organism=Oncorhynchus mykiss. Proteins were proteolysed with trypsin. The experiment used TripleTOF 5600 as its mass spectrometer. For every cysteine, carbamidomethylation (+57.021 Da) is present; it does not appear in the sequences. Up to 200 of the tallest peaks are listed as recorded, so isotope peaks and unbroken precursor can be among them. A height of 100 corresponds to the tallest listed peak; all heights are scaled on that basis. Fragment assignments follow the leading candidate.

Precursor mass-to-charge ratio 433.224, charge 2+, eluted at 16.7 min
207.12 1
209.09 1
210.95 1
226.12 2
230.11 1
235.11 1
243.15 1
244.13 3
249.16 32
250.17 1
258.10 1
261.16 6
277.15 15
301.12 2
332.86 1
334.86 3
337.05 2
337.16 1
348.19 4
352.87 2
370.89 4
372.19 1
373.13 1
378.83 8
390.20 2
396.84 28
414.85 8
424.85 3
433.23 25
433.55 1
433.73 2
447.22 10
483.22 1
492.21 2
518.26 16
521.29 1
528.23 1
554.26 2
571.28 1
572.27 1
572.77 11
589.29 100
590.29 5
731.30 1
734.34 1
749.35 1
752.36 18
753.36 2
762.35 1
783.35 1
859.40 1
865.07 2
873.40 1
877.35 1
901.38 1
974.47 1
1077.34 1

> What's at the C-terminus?
Lysine [K].

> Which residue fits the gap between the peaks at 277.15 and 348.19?
The observed gap, 71.04, agrees with the residue mass of alanine (A), 71.04.

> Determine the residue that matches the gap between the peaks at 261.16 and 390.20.
The distance between the peaks is 129.04, which fits the residue mass of glutamate (E), 129.04.

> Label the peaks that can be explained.
261.16 is y2 +NK, 390.20 is y3 +E, 447.22 is y4 +G, 518.26 is y5 +A, 589.29 is y6 +A, 752.36 is y7 +Y, 277.15 is b2 +LY, 348.19 is b3 +A, 243.15 is y2-18, 244.13 is y2-17, 372.19 is y3-18, 571.28 is y6-18, 572.27 is y6-17, 734.34 is y7-18, 249.16 is a2, 235.11 is int(YA), 250.17 is a2 13C, 590.29 is y6 13C, 753.36 is y7 13C

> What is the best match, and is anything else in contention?
1) LYAAGENK, probability 99%

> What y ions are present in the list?
y2, y3, y4, y5, y6 and y7.

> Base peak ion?
Assignment for m/z 589.29: y6, i.e. the last 6 residues (AAGENK), charge 1+.

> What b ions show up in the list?
b2 and b3.

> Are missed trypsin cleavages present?
None.